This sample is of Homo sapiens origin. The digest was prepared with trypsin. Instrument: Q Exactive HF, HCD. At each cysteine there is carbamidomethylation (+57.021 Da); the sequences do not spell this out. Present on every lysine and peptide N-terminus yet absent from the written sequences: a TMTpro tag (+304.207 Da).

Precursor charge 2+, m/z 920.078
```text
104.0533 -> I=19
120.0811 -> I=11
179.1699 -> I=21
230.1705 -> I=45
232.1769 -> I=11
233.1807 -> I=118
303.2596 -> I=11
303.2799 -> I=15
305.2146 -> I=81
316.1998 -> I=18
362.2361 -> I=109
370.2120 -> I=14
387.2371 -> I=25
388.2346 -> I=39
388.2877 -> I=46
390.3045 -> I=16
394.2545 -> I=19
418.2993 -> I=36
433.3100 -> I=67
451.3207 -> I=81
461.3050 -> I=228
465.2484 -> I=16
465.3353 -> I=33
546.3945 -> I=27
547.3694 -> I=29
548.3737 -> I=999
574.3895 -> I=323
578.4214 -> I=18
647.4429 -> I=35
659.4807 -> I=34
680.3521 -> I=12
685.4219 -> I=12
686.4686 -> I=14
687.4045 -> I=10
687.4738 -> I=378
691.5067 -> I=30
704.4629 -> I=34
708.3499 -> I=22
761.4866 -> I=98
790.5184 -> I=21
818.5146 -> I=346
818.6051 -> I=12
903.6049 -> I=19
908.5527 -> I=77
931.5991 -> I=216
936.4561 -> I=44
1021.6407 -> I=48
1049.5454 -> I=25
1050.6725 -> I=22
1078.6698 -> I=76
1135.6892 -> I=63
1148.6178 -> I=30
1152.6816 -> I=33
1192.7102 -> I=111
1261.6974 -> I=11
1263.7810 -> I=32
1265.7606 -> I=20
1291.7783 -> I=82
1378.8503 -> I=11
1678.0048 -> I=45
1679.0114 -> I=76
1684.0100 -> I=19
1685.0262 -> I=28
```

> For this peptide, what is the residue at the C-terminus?
K, lysine.

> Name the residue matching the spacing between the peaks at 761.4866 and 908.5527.
For a gap of 147.0661, the match is phenylalanine (F), with residue mass 147.0684.

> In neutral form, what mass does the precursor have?
1838.141 Da, which is the difference m/z − 1.00728 multiplied by 2.

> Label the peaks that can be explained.
104.0533,Imm-M
120.0811,Imm-F
305.2146,cleaved tag
362.2361,b1
433.3100,a2
451.3207,y1
461.3050,b2
546.3945,a3
548.3737,y2
574.3895,b3
647.4429,y3
659.4807,a4
687.4738,b4
704.4629,y4
761.4866,y5
790.5184,a5
818.5146,b5
903.6049,a6
908.5527,y6
931.5991,b6
1021.6407,y7
1050.6725,a7
1078.6698,b7
1135.6892,b8
1152.6816,y8
1192.7102,b9
1263.7810,a10
1265.7606,y9
1291.7783,b10
1378.8503,y10

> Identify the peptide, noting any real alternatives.
GVLLMLFGGVPK [99%]